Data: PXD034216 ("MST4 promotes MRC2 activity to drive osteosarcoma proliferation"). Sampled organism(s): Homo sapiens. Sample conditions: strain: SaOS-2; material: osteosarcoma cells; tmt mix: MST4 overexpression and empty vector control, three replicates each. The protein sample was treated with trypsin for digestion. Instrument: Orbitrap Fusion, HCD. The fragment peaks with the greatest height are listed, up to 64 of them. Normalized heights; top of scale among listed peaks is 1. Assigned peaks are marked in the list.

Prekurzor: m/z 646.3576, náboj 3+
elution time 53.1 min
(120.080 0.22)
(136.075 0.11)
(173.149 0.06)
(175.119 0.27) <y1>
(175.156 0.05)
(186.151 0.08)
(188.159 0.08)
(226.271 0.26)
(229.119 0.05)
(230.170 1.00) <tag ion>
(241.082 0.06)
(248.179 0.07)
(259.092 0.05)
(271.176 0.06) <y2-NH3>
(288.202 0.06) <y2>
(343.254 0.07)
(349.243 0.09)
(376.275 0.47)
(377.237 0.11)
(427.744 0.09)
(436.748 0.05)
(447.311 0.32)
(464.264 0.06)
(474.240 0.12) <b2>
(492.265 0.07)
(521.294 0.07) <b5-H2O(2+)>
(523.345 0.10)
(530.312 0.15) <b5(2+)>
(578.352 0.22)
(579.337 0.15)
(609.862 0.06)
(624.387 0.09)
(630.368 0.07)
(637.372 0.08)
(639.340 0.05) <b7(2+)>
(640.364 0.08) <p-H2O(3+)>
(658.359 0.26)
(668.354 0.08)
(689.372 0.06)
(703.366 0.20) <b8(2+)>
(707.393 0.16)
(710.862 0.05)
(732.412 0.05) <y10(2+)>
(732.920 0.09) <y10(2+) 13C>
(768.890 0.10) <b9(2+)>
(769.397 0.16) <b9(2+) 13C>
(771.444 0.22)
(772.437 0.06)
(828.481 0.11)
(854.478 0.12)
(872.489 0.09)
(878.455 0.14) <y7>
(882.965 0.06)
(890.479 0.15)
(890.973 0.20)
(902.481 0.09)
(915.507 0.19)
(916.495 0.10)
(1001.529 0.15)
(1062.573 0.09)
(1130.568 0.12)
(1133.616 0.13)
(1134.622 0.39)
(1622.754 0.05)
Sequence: (+229.16)-EDLK(+229.16)DMSQMILR (99%)
Molecular formula: C77[13C]8H147N19[15N]2O25S2 | Theoretical neutral mass: 1936.0527 Da | Precursor mass error: -0.9 ppm | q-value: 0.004 | Source protein: Protein-arginine deiminase type-2 (PADI2, Q9Y2J8) | Organism: Homo sapiens | Order not fixed by the main ion series: E1-D2, L3-D5, M6-S7